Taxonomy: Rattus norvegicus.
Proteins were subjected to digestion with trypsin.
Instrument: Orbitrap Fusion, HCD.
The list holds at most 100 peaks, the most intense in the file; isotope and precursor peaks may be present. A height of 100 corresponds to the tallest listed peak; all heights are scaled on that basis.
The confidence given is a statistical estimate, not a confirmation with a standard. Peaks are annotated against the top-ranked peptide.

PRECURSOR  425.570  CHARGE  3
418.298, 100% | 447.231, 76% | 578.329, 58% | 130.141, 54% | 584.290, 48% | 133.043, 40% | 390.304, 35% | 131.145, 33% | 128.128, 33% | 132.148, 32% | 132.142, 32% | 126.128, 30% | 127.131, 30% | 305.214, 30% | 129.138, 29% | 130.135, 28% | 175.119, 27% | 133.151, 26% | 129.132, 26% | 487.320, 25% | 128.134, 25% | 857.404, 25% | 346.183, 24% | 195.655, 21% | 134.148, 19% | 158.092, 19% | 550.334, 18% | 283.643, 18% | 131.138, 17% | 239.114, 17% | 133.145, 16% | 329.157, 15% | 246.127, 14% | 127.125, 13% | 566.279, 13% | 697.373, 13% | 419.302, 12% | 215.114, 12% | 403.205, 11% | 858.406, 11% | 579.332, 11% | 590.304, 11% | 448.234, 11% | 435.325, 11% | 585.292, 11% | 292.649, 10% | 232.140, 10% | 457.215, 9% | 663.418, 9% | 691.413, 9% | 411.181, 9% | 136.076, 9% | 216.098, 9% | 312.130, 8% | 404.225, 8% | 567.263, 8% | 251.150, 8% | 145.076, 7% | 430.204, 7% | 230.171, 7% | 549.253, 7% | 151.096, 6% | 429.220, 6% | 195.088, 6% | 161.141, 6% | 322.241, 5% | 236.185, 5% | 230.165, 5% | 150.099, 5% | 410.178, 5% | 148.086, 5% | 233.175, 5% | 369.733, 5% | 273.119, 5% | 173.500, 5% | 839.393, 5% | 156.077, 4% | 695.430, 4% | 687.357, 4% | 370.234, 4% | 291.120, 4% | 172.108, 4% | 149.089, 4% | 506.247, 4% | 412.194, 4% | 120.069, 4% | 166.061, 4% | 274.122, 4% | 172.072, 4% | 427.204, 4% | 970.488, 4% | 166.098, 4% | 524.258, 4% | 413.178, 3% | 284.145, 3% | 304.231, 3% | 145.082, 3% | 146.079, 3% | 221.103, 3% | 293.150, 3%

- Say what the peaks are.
  y1 +R = 175.12, y2 +G = 232.14, y3 +N = 346.18, y4 +T = 447.23, y5 +H = 584.29, y5++ = 292.65, y6 +I = 697.37, y7 +C[Carbamidomethyl] = 857.40, b1 +[TMTpro]-I = 418.30, b2 +C[Carbamidomethyl] = 578.33, b3 +I = 691.41, y1-NH3 = 158.09, y2-NH3 = 215.11, y3-NH3 = 329.16, y4-H2O = 429.22, y4-NH3 = 430.20, y5-H2O = 566.28, y5-NH3 = 567.26, y5-H2O++ = 283.64, y7-H2O = 839.39, a1 = 390.30, a2 = 550.33, a3 = 663.42, internal NG = 172.07, internal TN = 216.10, internal HT-H2O = 221.10, internal HT = 239.11, internal C[Carbamidomethyl]I-CO = 246.13, internal IH = 251.15, internal TNG = 273.12, internal C[Carbamidomethyl]I = 274.12, internal HTNG = 410.18, internal C[Carbamidomethyl]IH = 411.18, imm(C(cam)) = 133.04, tag ion = 305.21, reporter ion = 126.13, reporter ion = 127.13, reporter ion = 127.13, reporter ion = 128.13, reporter ion = 128.13, reporter ion = 129.13, reporter ion = 129.14, reporter ion = 130.14, reporter ion = 130.14, reporter ion = 131.14, reporter ion = 131.15, reporter ion = 132.14, reporter ion = 132.15, reporter ion = 133.15, reporter ion = 133.15, reporter ion = 134.15, y5-H2O++ isotope = 284.15, y5++ isotope = 293.15, b1 isotope = 419.30, y4 isotope = 448.23, b2 isotope = 579.33, y5 isotope = 585.29, y7 isotope = 858.41

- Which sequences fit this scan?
  [TMTpro]-IC[Carbamidomethyl]IHTNGR
Confidence in the match: 0.99

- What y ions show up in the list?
  y1, y2, y3, y4, y5, y6 and y7.

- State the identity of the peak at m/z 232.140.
  The signal at m/z 232.140 is annotated y2: the last 2 residues (GR), charge 1+.

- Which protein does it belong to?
  Cathepsin B (Ctsb, P00787), residues 121 to 128; number of other genes with the same peptide: 1.

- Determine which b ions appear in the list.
  b1, b2 and b3.